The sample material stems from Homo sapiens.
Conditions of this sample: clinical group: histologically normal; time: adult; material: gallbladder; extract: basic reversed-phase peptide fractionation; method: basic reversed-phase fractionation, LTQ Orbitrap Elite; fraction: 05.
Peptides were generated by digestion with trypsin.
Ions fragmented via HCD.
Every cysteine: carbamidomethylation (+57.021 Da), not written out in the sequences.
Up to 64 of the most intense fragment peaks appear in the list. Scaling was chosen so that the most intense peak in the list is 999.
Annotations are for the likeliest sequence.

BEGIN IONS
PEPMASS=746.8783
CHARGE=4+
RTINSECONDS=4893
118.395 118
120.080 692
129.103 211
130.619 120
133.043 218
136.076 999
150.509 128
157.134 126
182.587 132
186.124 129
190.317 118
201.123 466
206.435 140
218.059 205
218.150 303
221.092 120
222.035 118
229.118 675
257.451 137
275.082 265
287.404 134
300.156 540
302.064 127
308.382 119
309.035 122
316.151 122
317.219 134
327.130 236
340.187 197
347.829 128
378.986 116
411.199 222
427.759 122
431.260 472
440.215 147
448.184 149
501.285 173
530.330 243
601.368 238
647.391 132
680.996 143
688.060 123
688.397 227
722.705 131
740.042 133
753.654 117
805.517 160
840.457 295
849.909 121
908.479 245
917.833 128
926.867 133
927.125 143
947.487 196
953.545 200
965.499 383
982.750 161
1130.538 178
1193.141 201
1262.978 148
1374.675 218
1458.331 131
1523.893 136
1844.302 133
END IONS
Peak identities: immonium Y (136.08); immonium F (120.08); b2 (229.12); b3 (300.16); y4 (431.26); a2 (201.12); y10 (965.50); y2 (218.15); internal GCG (275.08); y9 (908.48); y5 (530.33); y6 (601.37); y7 (688.40); immonium C(cam) (133.04); y1-H2O (129.10); internal GC (218.06); internal PLE (340.19); y10-H2O (947.49); internal KVCL (501.29); b5-H2O (440.22); y3 (317.22); internal GY (221.09)
Interpretation: IDAASPLEKVCLIGCGFSTGYGSAVNVAK [0.90]
Mods: only the fixed ones; Calculated mass: 2983.4783 Da; Mass error: +1.9 ppm; Observed mass: 2983.484 Da